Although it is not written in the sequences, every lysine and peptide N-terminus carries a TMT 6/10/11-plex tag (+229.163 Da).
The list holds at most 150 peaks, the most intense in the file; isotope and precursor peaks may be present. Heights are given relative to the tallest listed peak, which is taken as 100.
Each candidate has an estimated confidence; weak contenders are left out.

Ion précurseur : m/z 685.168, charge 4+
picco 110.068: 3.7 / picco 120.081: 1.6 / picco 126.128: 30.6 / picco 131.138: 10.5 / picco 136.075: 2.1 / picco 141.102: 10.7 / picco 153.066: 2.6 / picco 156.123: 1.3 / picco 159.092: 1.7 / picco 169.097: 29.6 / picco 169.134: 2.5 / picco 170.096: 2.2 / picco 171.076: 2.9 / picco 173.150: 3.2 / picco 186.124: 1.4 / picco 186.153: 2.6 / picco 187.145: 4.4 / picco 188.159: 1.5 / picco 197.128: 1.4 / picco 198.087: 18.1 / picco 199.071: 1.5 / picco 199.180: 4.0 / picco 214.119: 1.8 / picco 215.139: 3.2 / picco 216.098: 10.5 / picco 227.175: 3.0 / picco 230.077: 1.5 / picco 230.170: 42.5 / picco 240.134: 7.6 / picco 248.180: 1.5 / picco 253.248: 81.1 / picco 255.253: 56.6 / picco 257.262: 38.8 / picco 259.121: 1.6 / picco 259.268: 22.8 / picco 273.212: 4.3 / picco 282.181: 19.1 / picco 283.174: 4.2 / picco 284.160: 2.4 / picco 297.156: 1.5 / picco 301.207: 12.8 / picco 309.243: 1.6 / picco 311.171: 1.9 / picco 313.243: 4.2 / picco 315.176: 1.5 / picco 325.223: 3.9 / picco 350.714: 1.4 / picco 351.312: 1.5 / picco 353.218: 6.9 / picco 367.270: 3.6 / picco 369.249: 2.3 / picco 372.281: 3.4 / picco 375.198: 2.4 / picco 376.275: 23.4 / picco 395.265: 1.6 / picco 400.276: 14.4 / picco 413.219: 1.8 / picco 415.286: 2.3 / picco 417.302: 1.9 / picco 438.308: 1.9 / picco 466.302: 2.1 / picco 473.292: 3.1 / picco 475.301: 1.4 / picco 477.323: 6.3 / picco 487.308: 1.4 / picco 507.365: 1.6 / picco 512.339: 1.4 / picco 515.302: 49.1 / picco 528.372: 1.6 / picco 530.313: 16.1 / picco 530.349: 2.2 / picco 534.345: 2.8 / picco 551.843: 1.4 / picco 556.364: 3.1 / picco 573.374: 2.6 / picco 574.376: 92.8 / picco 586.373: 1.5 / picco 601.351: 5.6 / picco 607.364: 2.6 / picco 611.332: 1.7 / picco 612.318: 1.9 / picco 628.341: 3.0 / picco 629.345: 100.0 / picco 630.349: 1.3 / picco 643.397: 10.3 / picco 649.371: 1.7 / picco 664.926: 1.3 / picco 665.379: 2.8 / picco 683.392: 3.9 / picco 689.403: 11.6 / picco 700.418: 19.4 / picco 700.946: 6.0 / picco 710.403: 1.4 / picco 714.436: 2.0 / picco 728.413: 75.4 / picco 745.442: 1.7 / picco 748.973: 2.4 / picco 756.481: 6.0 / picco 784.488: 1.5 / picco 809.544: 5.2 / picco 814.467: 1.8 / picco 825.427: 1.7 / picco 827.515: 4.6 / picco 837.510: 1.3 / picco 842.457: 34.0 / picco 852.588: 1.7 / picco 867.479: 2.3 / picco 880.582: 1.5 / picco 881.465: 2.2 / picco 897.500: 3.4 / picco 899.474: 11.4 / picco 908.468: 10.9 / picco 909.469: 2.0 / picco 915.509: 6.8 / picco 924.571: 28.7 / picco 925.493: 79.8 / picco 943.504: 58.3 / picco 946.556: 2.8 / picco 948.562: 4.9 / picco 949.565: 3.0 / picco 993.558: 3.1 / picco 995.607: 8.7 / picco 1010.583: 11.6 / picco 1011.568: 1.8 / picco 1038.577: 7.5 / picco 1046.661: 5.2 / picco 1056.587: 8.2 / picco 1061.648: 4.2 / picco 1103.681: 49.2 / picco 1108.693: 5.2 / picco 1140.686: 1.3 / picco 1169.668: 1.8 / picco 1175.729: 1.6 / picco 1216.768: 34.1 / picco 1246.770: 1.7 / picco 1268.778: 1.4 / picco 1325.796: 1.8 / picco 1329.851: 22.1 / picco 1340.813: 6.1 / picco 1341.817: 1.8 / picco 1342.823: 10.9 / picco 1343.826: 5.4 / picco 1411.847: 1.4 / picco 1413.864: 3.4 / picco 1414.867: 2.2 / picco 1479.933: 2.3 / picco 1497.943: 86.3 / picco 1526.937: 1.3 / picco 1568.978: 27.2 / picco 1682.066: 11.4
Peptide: AVDNVNTIIAPALIGKDPTK
Estimated confidence: 99%
PTMs: only the fixed ones | Elemental formula: C115[13C]12H216N27[15N]3O35 | Explained intensity: 70% | Bonds covered: 19 of 19 | From protein: phosphopyruvate hydratase (KIW84_031434, A0A9D4XT24) | Organism: Pisum sativum | Observed mass: 2736.643 Da | Order not fixed by the main ion series: none
Marked peaks:
reporter: 126.128
reporter: 131.138
internal AP-CO: 141.102
internal AP: 169.097
internal NV-CO: 186.124
internal TI-CO: 187.145
internal TI-H2O: 197.128
internal NT-H2O: 198.087
internal II-CO: 199.180
internal NV: 214.119
internal TI: 215.139
internal NT: 216.098
internal II: 227.175
internal DN: 230.077
tag ion: 230.170
internal APA: 240.134
a1+: 273.212
internal IAP: 282.181
b1+: 301.207
internal IAPA: 353.218
a2+: 372.281
y1+: 376.275
internal IIAP: 395.265
b2+: 400.276
internal GK: 415.286
internal KD: 473.292
y2+: 477.323
a3+: 487.308
b3+: 515.302
internal IGK: 528.372
internal GKD: 530.313
y3-H2O+: 556.364
y3+: 574.376
a4+: 601.351
b4-H2O+: 611.332
b4-NH3+: 612.318
b4+: 629.345
b4+ isotope: 630.349
internal IGKD: 643.397
y4+: 689.403
a5+: 700.418
y9++: 700.946
b5-H2O+: 710.403
b5+: 728.413
internal PALIGK: 809.544
a6+: 814.467
b6-NH3+: 825.427
b6+: 842.457
a7+: 915.509
b7-H2O+: 925.493
b7+: 943.504
b8-H2O+: 1038.577
y5+: 1046.661
b8+: 1056.587
y6+: 1103.681
b9+: 1169.668
y7+: 1216.768
y8+: 1329.851
y10-H2O+: 1479.933
y10+: 1497.943
y11+: 1568.978
y12+: 1682.066

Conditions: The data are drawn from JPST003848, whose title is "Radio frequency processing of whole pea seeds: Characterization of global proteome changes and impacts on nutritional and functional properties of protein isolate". The sample material stems from Lathyrus oleraceus subsp. oleraceus. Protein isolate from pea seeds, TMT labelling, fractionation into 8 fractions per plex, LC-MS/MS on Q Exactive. Sample conditions: material: seed protein isolate. The protein sample was treated with trypsin for digestion. Mass spectrometer: Q Exactive.